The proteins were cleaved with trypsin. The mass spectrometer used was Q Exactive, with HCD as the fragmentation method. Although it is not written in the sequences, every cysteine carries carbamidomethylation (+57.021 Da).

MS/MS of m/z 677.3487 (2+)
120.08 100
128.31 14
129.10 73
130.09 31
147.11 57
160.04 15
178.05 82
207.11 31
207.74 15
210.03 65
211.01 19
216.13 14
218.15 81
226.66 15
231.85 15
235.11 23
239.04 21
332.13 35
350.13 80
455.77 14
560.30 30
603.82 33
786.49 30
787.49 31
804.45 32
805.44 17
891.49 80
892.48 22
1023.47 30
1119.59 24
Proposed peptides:
* FSDLSKDETIAK (0.99)
Modified residues: none
Molecular formula: C59H96N14O22
Theoretical neutral mass: 1352.6824 Da
Intensity explained: 67%
Bonds covered: 8 of 11
Stretches of unproven order: K6-T9
Identified fragments: 147.11 (y1); 218.15 (y2); 804.45 (y7); 891.49 (y8); 1119.59 (y10); 560.30 (y10(2+)); 603.82 (y11(2+)); 235.11 (b2); 350.13 (b3); 1023.47 (b9); 129.10 (y1-H2O); 130.09 (y1-NH3); 332.13 (b3-H2O); 207.11 (a2); 216.13 (internal SK); 120.08 (imm(F))